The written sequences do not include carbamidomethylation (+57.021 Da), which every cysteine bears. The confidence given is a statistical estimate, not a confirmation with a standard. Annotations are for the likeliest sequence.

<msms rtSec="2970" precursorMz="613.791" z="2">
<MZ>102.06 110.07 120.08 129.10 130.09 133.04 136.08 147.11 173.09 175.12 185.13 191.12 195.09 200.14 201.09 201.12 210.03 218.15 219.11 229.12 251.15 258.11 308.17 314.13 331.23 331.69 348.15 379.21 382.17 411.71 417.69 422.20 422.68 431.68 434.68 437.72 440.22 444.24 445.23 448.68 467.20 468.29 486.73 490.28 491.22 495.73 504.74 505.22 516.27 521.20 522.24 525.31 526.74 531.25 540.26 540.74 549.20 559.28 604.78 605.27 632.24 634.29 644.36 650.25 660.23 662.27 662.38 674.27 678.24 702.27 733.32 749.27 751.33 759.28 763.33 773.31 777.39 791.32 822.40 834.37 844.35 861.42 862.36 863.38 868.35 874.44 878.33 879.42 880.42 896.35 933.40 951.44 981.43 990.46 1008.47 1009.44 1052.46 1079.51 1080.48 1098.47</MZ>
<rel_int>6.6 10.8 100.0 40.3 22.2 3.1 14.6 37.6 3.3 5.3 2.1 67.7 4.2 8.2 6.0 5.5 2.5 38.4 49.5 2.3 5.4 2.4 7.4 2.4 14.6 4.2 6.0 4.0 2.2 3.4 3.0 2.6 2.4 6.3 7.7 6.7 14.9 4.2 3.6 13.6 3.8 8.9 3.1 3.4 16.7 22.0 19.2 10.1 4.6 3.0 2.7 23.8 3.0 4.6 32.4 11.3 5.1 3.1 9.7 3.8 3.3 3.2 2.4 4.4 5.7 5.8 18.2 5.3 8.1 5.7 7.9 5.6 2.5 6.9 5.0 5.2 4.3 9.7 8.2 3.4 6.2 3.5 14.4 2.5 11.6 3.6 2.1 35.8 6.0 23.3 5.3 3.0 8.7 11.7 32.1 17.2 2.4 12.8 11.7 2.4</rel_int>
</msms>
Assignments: [(102.06, "imm(E)"), (110.07, "imm(H)"), (120.08, "imm(F)"), (129.10, "y1-H2O+"), (130.09, "y1-NH3+"), (133.04, "imm(C(cam))"), (147.11, "y1+"), (173.09, "AE-CO internal"), (185.13, "LA internal"), (191.12, "a2+"), (195.09, "HG internal"), (200.14, "y2-H2O+"), (201.09, "AE internal"), (201.12, "y2-NH3+"), (218.15, "y2+"), (219.11, "b2+"), (251.15, "HL internal"), (258.11, "AEG internal"), (308.17, "GHL internal"), (331.23, "y3+"), (331.69, "y6++"), (348.15, "b3+"), (379.21, "GHLA internal"), (411.71, "y7++"), (440.22, "y8++"), (445.23, "HGHL internal"), (448.68, "b8++"), (468.29, "y4+"), (495.73, "y9-H2O++"), (504.74, "y9++"), (505.22, "b9++"), (525.31, "y5+"), (531.25, "y10-H2O++"), (540.26, "y10++"), (604.78, "prec-H2O++"), (605.27, "prec-NH3++"), (674.27, "a6+"), (702.27, "b6+"), (759.28, "b7+"), (822.40, "y7+"), (868.35, "a8+"), (878.33, "b8-H2O+"), (879.42, "y8+"), (896.35, "b8+"), (981.43, "a9+"), (990.46, "y9-H2O+"), (1008.47, "y9+"), (1009.44, "b9+"), (1079.51, "y10+"), (1080.48, "b10+")]
Assignment: FAEGCHGHLAK
Match confidence: 0.99
Other candidates: -
Molecular formula: C53H79N17O15S; Monoisotopic mass: 1225.5662 Da; Share of listed intensity explained: 75%; Cleavages seen: 10 of 10; Source protein: Electron transfer flavoprotein-ubiquinone oxidoreductase, mitochondrial (Etfdh, Q921G7); Residues: 243-253

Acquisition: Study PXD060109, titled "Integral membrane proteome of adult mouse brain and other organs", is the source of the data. The material is from Mus musculus. The sample: genotype: wild type; material: kidney; extract: integral membrane fraction (carbonate-extracted); time: adult. Proteolytic enzyme: trypsin.